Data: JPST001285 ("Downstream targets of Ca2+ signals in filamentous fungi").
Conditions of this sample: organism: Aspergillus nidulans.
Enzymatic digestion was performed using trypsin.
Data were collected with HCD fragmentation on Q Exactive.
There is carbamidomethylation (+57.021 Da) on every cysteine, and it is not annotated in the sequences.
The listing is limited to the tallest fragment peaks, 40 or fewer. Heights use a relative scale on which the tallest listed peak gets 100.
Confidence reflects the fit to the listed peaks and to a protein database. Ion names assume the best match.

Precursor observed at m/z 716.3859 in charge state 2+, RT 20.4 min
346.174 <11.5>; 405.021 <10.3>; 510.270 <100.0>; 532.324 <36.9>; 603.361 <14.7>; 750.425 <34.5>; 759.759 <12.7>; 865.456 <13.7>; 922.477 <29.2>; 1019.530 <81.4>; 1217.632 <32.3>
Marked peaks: [(510.27, "y9++"), (532.32, "y4"), (603.36, "y5"), (750.43, "y6"), (865.46, "y7"), (922.48, "y8"), (1019.53, "y9"), (1217.63, "y11")]
Peptide: TIPTPGDFAPLFR
Assignment confidence: 99%
Theoretical neutral mass: 1430.7558 Da
Intensity explained: 91%
Bonds covered: 7 of 12
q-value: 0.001